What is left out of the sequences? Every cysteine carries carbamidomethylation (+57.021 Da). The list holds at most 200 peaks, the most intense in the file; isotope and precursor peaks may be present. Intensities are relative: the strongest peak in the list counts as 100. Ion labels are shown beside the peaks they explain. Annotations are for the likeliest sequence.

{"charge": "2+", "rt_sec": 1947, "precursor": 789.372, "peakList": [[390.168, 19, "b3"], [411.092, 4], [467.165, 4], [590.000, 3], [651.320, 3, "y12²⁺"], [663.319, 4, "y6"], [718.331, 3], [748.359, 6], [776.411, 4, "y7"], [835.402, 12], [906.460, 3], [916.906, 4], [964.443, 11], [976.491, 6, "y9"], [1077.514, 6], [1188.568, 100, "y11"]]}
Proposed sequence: M[Oxidation]EIPDEALGCGLTR
P(correct): 0.90
Molecular formula: C64H108N18O24S2; Share of listed intensity explained: 71%; Bond coverage: 5 of 13; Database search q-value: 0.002; Neutral mass: 1576.729 Da

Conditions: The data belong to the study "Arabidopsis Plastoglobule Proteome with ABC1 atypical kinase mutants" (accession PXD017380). Sample organism: Arabidopsis thaliana. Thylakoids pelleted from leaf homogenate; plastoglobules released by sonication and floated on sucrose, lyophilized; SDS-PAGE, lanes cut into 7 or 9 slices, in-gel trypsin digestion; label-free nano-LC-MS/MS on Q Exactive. Conditions of this sample: strain: Col-0; time: 2.5 weeks growth; medium: soil, 16 hour photoperiod. Proteolysis was carried out with trypsin. Source instrument: Q Exactive.